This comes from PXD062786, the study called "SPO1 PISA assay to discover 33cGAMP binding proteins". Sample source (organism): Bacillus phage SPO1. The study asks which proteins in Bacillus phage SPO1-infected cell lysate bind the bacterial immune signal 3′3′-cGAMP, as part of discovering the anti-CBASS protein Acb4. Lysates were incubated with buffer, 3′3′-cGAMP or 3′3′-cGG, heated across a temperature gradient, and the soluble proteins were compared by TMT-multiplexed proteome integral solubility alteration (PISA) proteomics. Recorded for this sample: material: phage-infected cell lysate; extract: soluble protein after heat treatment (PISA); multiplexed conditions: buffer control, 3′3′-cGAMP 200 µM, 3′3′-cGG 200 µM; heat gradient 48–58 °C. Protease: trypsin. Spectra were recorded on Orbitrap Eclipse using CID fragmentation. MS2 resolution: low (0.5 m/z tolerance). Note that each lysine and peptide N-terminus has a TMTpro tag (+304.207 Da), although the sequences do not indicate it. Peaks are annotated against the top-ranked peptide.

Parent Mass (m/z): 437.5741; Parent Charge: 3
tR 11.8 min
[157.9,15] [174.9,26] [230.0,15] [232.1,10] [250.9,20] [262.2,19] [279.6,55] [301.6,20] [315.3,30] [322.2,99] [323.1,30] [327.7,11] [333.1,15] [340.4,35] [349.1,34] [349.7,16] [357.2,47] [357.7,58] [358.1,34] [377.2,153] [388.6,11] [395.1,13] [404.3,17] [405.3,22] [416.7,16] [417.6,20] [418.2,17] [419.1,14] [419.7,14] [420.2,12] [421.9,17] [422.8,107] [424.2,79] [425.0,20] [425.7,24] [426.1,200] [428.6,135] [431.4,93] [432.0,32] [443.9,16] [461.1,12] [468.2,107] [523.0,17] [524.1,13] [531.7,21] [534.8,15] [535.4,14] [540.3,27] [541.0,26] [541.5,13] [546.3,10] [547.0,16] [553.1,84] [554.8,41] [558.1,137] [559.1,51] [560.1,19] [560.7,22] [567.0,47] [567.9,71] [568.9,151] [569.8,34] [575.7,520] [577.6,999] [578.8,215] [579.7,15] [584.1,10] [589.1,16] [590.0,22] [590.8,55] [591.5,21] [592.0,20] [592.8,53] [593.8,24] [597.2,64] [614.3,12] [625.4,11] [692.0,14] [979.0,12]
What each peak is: 174.9 [y1 +R]; 558.1 [y5]; 279.6 [y5++]; 357.7 [y6++ +R]; 468.2 [b1 +Y]; 597.2 [b2 +E]; 377.2 [b3++ +R]; 426.1 [b4++ +P]; 568.9 [b7++ +QTG]; 431.4 [prec-H2O+++]; 559.1 [y5 isotope]
Top hit: YERPQTGR
Estimated confidence: 0.99
Calculated mass: 1309.7063 Da
Mass error: -4.5 ppm
Explained intensity: 24%
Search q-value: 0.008
Neutral mass: 1309.700 Da